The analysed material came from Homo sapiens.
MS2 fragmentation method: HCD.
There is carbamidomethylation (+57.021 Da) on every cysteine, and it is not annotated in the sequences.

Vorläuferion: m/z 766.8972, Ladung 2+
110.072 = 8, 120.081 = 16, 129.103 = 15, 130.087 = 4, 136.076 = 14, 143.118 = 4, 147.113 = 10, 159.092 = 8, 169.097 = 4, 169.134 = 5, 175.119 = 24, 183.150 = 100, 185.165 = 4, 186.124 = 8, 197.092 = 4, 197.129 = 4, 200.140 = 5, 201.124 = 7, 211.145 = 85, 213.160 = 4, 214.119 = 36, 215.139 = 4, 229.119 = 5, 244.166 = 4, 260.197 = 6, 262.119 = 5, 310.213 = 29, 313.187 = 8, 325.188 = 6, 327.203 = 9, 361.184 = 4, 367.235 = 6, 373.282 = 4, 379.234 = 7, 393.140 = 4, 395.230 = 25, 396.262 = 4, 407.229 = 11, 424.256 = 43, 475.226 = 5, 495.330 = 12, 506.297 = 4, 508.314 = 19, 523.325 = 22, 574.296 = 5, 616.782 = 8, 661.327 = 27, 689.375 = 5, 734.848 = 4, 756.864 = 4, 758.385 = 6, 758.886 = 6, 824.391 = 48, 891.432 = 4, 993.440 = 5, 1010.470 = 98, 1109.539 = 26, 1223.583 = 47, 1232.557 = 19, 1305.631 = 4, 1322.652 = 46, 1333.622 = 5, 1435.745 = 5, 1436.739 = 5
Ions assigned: 175.119 -> y1 +R, 361.184 -> y3 +GE, 475.226 -> y4 +N, 574.296 -> y5 +V, 661.327 -> y6 +S, 824.391 -> y7 +Y, 1010.470 -> y8 +W, 1109.539 -> y9 +V, 1223.583 -> y10 +N, 1322.652 -> y11 +V, 1435.745 -> y12 +I, 211.145 -> b2 +PI, 310.213 -> b3 +V, 424.256 -> b4 +N, 523.325 -> b5 +V, 993.440 -> y8-17, 1305.631 -> y11-17, 407.229 -> b4-17, 506.297 -> b5-17, 183.150 -> a2, 396.262 -> a4, 495.330 -> a5, 758.385 -> prec-17^2+, 185.165 -> int(IV-28), 186.124 -> int(VN-28), 213.160 -> int(IV), 214.119 -> int(VN), 313.187 -> int(VNV), 327.203 -> int(IVN), 136.076 -> immonium Y, 159.092 -> immonium W, 758.886 -> prec-17^2+ isotope, 1436.739 -> y12 isotope
Plausible peptides: {"PIVNVWYSVNGER": 0.99}
PTMs: none
Error: +1.0 ppm
Cleavages seen: 11 of 12
Source protein: Eukaryotic translation initiation factor 3 subunit I (EIF3I, Q13347)
Position in protein: 32-44
Measured neutral mass: 1531.780 Da
Order not fixed by the main ion series: G11-E12